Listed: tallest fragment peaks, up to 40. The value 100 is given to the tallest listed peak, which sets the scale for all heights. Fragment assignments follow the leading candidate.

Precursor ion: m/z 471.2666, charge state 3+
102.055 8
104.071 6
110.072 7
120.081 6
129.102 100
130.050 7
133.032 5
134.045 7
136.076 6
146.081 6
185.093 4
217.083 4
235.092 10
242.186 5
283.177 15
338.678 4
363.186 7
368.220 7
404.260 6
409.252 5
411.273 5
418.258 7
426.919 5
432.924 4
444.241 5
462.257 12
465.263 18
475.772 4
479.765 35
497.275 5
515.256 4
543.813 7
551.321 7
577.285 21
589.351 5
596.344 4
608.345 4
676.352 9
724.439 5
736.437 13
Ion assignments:
| m/z | ion |
|---|---|
| 134.045 | y1+ |
| 185.093 | a2+ |
| 217.083 | y2-H2O+ |
| 235.092 | y2+ |
| 242.186 | int(LK) |
| 283.177 | int(KPG) |
| 338.678 | y6++ |
| 363.186 | y3+ |
| 409.252 | b8-H2O++ |
| 411.273 | int(KPGK) |
| 418.258 | b8++ |
| 444.241 | y4-H2O+ |
| 462.257 | y4+ |
| 465.263 | precursor-H2O+++ |
| 475.772 | b9++ |
| 479.765 | y9++ |
| 497.275 | int(PGKVD) |
| 543.813 | y10++ |
| 551.321 | b5+ |
| 577.285 | y5+ |
| 589.351 | b11++ |
| 596.344 | int(PGKVDV) |
| 608.345 | b6+ |
| 676.352 | y6+ |
| 736.437 | b7+ |
Proposed peptide: (-17.03)-QTLKPGKVDVKTD (0.99)
Formula: C62H106N16O21 | Theoretical neutral mass: 1410.7718 Da | Precursor error: +4.3 ppm | Explained intensity: 55% | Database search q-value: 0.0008 | From protein: Melanoma-derived growth regulatory protein (MIA, Q16674) | Location: 112-124 | Neutral mass: 1410.778 Da

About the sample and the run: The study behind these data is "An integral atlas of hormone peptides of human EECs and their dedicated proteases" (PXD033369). The sample was sourced from Homo sapiens. The sample: genotype: wild type. Protease: none. Instrument used: Orbitrap Exploris 480.